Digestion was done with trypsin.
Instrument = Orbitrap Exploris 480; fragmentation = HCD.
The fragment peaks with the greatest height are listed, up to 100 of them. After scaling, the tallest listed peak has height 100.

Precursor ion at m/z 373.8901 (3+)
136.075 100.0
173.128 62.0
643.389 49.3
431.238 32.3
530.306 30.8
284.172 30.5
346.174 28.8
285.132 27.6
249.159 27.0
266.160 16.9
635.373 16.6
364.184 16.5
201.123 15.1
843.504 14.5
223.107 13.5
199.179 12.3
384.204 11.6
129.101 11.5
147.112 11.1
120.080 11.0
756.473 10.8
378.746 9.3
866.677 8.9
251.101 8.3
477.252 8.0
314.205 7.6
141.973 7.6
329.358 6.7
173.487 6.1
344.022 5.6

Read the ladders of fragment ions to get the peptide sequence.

Precursor record: m/z 373.8901 | charge 3+ | neutral mass 1118.648 Da.

The y ladder begins at 19.018 (water plus a proton) and is read from the C-terminus:
y1 147.112: +128.094 = K
y2 284.172: +137.060 = H
y3 431.238: +147.066 = F
y4 530.306: +99.068 = V
y5 643.389: +113.083 = L/I
y6 756.473: +113.084 = L/I
y7 843.504: +87.031 = S
Last y ion to MH+: 276.15 = maybe L/I + Y; order not shown

From these steps alone: <gap 276.15>SLLVFHK. Any L could be I.

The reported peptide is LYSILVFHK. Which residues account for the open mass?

LY accounts for the 276.15 gap (calc. 276.147).
Peptide mass: 1118.649 Da (calculated).

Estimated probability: 99%
Fragment matches:
y1	147.112
y2	284.172
y3	431.238
y4	530.306
y5	643.389
y6	756.473
y7	843.504
b3	364.184
y1-H2O	129.101
y2-H2O	266.160
b3-H2O	346.174
a2	249.159
int(SI-CO)	173.128
int(SI)	201.123
int(YS-CO)	223.107
int(YS)	251.101
int(FH)	285.132
int(SIL)	314.205
int(VFH)	384.204
imm F	120.080
imm Y	136.075